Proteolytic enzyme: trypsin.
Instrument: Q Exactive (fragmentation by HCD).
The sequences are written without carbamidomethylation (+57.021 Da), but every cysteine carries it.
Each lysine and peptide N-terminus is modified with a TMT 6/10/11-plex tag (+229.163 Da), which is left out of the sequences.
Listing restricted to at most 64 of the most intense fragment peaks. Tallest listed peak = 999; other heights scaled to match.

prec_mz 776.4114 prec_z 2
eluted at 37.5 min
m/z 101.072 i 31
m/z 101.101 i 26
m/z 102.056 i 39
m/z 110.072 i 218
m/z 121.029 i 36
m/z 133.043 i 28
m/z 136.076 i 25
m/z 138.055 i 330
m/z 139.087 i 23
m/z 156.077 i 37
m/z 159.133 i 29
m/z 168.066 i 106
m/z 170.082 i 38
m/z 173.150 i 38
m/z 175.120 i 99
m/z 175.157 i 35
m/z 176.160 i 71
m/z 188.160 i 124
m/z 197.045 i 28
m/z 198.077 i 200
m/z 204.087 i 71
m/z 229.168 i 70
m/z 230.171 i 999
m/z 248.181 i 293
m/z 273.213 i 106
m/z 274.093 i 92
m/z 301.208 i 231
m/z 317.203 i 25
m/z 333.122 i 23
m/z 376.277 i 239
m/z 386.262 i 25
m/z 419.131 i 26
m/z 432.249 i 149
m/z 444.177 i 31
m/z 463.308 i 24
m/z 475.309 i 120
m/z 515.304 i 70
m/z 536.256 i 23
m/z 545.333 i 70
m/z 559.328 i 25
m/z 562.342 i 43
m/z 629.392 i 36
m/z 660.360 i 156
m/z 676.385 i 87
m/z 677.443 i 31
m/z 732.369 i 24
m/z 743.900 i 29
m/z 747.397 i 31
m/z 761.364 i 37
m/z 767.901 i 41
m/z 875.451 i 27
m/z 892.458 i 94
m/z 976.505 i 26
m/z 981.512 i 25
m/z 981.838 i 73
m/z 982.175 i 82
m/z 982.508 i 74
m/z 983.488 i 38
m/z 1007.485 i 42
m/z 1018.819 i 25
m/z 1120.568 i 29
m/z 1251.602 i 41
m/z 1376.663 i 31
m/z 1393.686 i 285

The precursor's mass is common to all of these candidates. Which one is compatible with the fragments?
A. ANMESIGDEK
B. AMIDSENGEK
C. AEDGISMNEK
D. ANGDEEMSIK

Option B. The b and y ions that match come to 4 for A, 12 for B, 3 for C and 3 for D.

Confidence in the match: 99%
Annotated peaks: 102.056: Imm-E | 230.171: intact tag | 273.213: a(1) | 301.208: b(1) | 376.277: y(1) | 432.249: b(2) | 545.333: b(3) | 562.342: y(3) | 660.360: b(4) | 676.385: y(4) | 747.397: b(5) | 767.901: p-NH3^2+ | 892.458: y(6) | 1007.485: y(7) | 1120.568: y(8) | 1251.602: y(9)